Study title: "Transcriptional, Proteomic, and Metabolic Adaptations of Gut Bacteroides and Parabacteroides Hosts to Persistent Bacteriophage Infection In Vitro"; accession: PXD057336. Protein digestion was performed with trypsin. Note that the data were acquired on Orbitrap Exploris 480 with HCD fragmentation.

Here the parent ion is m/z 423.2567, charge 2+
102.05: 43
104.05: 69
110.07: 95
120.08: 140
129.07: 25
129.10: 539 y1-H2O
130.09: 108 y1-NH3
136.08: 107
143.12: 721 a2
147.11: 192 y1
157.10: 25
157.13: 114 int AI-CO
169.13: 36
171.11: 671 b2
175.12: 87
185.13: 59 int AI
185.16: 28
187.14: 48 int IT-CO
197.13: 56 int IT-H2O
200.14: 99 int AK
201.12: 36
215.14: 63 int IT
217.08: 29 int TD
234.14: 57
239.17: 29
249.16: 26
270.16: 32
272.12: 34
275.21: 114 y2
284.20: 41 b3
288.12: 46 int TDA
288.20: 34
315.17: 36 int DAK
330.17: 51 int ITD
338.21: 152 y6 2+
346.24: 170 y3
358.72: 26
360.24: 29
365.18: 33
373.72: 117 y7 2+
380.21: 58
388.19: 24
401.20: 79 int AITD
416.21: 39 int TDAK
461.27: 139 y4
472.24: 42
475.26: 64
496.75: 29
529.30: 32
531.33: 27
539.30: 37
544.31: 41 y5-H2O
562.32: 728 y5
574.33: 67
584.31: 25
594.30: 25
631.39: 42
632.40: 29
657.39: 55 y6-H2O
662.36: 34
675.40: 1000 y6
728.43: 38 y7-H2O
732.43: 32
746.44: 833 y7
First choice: VAITDAKK
Estimated confidence: secure
Mods: none | Explained intensity: 80% | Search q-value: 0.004 | Protein match: Glucose-6-phosphate isomerase (pgi, A0A6N2VQ30) | Residues: 172-179 | Termini: one end was not made by the enzyme